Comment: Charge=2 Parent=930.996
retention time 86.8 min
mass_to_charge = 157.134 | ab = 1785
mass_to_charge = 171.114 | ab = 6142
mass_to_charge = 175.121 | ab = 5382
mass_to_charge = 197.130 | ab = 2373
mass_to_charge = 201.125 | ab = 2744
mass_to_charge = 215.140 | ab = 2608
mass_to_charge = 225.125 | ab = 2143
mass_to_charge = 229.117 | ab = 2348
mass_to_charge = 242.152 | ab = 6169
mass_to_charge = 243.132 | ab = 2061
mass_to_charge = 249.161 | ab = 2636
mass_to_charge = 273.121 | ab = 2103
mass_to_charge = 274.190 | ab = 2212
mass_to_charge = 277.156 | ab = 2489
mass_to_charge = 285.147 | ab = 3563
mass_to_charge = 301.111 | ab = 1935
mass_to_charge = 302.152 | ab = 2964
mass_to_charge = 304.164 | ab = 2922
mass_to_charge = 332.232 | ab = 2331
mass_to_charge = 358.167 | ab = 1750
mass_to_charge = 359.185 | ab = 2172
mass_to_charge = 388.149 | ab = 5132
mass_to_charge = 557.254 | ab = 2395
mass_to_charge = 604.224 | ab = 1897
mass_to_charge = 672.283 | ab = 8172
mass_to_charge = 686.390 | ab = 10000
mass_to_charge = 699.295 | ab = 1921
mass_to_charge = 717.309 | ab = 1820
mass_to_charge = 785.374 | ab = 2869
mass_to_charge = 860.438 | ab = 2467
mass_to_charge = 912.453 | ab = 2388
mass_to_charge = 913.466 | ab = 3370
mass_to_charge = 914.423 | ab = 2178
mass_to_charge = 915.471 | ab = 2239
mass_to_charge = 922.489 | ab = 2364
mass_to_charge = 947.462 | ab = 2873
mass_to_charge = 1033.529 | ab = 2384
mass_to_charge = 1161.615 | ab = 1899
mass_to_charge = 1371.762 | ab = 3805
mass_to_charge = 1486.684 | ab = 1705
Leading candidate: LDFNPLKDELTGADGKK [probable]
PTMs: none; Formula: C82H133N21O28; Monoisotopic mass: 1859.9629 Da; Intensity explained: 26%; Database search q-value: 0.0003; Taxon: Bombyx mori; Order not fixed by the main ion series: L1-D2, F3-N4, P5-L6, D8-D14, G15-K17
Peak identities: 686.39 y13++, 1371.76 y13, 785.37 b15-NH3++, 201.13 a2, 1033.53 y10, 922.49 parent-NH3++, 229.12 b2, 332.23 y3, 1161.62 y11, 358.17 DEL internal

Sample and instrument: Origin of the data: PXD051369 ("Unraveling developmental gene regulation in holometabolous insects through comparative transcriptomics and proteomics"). Origin (species): Bombyx mori. Experimental condition: material: whole animal; time: egg, freshly laid (white); stage: egg. Protein digestion was performed with trypsin. Acquisition details: instrument Orbitrap Exploris 480, fragmentation HCD.